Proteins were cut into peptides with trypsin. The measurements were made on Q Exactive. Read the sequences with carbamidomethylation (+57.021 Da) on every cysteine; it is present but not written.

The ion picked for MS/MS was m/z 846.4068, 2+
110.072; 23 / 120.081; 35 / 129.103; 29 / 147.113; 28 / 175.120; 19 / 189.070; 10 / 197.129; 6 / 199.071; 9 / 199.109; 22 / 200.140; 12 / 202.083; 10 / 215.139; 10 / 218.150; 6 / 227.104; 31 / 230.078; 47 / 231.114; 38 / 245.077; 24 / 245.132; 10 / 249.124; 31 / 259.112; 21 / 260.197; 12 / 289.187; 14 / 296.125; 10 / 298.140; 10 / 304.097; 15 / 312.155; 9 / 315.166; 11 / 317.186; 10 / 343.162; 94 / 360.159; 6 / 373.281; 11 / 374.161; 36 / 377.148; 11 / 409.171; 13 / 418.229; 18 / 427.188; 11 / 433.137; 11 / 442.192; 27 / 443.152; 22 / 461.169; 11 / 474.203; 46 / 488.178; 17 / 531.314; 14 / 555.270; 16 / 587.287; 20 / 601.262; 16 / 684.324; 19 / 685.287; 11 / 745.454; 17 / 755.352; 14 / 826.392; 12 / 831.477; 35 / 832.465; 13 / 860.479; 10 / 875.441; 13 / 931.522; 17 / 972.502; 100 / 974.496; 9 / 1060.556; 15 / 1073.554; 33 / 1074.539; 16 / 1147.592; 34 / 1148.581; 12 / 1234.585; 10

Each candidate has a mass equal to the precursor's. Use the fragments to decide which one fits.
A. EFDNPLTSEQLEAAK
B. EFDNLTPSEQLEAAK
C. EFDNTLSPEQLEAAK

B, peptide EFDNLTPSEQLEAAK.

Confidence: very high
Ions assigned: {"147.113": "y1", "218.150": "y2", "289.187": "y3", "418.229": "y4", "531.314": "y5", "875.441": "y8", "972.502": "y9", "1073.554": "y10", "129.103": "y1-H2O", "200.140": "y2-H2O", "488.178": "b4-H2O", "601.262": "b5-H2O", "249.124": "a2", "343.162": "internal DNL", "377.148": "internal FDN", "442.192": "internal PSEQ", "684.324": "internal PSEQLE", "120.081": "Imm-F"}